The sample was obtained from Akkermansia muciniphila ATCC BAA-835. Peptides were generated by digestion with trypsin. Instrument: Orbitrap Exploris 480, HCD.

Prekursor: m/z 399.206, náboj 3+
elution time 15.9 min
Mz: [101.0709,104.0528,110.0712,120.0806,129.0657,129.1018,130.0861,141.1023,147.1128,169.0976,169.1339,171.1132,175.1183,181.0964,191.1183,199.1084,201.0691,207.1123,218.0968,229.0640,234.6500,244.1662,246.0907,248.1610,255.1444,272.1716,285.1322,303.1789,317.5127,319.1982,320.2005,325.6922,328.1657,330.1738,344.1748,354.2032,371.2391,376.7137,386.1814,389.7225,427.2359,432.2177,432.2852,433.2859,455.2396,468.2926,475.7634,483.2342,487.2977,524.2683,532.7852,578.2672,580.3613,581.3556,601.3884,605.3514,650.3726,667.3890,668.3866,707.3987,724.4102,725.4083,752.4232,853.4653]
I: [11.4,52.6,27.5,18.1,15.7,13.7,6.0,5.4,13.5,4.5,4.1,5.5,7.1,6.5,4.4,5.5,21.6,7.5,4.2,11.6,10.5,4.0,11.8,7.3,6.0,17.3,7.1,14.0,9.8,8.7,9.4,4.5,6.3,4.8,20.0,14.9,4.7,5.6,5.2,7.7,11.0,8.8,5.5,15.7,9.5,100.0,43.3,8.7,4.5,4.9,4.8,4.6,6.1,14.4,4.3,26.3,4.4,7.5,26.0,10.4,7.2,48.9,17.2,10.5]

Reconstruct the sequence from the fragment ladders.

The precursor m/z of 399.206 at charge 3+ translates to a neutral mass of 1194.596 Da.

y ladder from the C-terminus, baseline water + proton = 19.018:
y1 175.1183: +156.1005 = R
y2 272.1716: +97.0533 = P
y3 371.2391: +99.0675 = V
y4 468.2926: +97.0535 = P
y5 605.3514: +137.0588 = H
y6 752.4232: +147.0718 = F
y7 853.4653: +101.0421 = T
Delta (MH+ - last y): 342.14 = a gap, left open

Combined: {342.14}TFHPVPR. These steps give only the mass of each gap.

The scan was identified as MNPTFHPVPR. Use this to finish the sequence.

MNP accounts for the 342.14 gap (calc. 342.136).
The whole peptide comes to 1194.597 Da, against 1194.596 measured.

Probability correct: 0.99
What each peak is:
- 104.0528: Imm-M
- 110.0712: Imm-H
- 120.0806: Imm-F
- 171.1132: internal PT-CO
- 175.1183: y1
- 181.0964: internal PT-H2O
- 199.1084: internal PT
- 218.0968: a2
- 229.0640: b2-NH3
- 234.6500: y4²⁺
- 246.0907: b2
- 255.1444: y2-NH3
- 272.1716: y2
- 285.1322: internal FH
- 303.1789: y5²⁺
- 317.5127: y8³⁺
- 371.2391: y3
- 376.7137: y6²⁺
- 386.1814: internal TFH
- 427.2359: y7²⁺
- 468.2926: y4
- 475.7634: y8²⁺
- 483.2342: internal PTFH
- 524.2683: y9-NH3²⁺
- 532.7852: y9²⁺
- 605.3514: y5
- 752.4232: y6
- 853.4653: y7